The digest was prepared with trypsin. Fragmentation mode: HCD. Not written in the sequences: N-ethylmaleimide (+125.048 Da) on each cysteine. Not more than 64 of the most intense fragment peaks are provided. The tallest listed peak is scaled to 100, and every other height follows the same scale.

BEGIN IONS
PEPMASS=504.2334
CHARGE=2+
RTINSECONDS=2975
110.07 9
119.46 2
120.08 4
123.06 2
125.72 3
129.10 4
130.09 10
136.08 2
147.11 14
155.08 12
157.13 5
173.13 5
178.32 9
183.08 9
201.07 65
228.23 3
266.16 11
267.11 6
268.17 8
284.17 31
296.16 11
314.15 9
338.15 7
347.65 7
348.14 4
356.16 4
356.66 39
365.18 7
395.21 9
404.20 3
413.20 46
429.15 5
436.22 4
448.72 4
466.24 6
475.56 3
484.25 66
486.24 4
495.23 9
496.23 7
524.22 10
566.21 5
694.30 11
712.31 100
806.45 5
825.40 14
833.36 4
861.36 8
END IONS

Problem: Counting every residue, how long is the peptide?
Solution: 8 residues.

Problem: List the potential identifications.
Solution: {"[Gln->pyro-Glu]-QALEACHK": "98%"}

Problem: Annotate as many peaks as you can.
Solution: Imm-H (110.07); y1-H2O (129.10); y1-NH3 (130.09); y1 (147.11); a2 (155.08); b2 (183.08); y2-H2O (266.16); a3 (268.17); y2 (284.17); b3 (296.16); y5-H2O(2+) (347.65); y5-NH3(2+) (348.14); y5(2+) (356.66); y6-H2O(2+) (404.20); y6(2+) (413.20); internal EAC (429.15); y7(2+) (448.72); precursor-H2O(2+) (495.23); internal EACH (566.21); y5-H2O (694.30); y5 (712.31); y6 (825.40); a7 (833.36); b7 (861.36)

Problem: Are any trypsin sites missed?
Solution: None.